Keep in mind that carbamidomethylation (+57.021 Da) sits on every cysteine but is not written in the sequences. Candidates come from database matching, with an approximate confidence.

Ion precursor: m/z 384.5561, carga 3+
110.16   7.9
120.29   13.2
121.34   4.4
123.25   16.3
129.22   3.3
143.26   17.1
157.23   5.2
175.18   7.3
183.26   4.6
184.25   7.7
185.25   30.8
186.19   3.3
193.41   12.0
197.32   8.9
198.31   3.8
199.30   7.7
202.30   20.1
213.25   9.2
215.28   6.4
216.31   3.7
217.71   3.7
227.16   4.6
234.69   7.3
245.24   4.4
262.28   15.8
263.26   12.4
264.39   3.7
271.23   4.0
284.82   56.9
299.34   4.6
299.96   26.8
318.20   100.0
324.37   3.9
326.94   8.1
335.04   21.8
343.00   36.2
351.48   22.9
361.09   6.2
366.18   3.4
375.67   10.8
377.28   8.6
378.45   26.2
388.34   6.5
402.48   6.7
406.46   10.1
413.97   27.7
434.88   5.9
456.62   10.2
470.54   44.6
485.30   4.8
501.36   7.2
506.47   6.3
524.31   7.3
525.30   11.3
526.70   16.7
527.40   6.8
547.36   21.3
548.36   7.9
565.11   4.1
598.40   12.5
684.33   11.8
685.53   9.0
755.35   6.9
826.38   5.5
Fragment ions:
ion	m/z
b3^2 +GKV	143.26
Imm-H	110.16
Candidate: GKVLQEVNHK (50%)

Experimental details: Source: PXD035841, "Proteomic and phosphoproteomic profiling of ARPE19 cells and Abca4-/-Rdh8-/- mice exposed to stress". The study covers Homo sapiens and Mus musculus. Recorded for this sample: genotype: Abca4-/-Rdh8-/- double knockout; material: retina. The proteins had been digested by trypsin. Measured on Orbitrap Fusion Lumos (HCD). Fragments were measured at unit resolution, so match them within 0.5 m/z.